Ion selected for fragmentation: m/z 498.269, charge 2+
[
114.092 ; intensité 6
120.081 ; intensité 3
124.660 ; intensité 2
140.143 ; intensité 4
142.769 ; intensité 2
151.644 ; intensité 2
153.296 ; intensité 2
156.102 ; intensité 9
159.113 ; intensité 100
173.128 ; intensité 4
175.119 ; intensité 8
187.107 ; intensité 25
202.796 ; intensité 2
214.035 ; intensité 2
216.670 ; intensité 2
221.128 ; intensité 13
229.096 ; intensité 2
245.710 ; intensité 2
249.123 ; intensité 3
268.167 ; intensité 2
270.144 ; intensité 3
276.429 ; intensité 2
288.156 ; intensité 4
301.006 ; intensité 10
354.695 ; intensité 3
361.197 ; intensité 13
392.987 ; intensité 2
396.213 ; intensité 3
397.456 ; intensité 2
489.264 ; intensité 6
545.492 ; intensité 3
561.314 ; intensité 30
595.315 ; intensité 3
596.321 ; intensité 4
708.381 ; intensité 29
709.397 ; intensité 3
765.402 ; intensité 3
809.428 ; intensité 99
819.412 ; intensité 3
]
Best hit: SVTFK[Lactyl]WR
Probability: 90%
Next best: -
Monoisotopic mass: 994.5236 Da
Bond coverage: 5 of 6
Measured neutral mass: 994.523 Da
Order taken from the database: S1-V2
What each peak is: 175.119 -> y_1+, 361.197 -> y_2+, 561.314 -> y_3+, 708.381 -> y_4+, 354.695 -> y_4++, 809.428 -> y_5+, 187.107 -> b_2+, 288.156 -> b_3+, 396.213 -> y_5-H2O++, 270.144 -> b_3-H2O+, 159.113 -> a_2+, 489.264 -> parent-H2O++, 221.128 -> TF-CO internal, 249.123 -> TF internal, 120.081 -> imm(F)

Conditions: The sample analysed here came from Frankliniella sp. BIOUG14947-G11. Sample conditions: material: whole insect; extract: anti-lactyllysine immunoaffinity enrichment. Peptides were produced with trypsin as the protease. For these measurements the instrument was Q Exactive HF and fragmentation was done by HCD.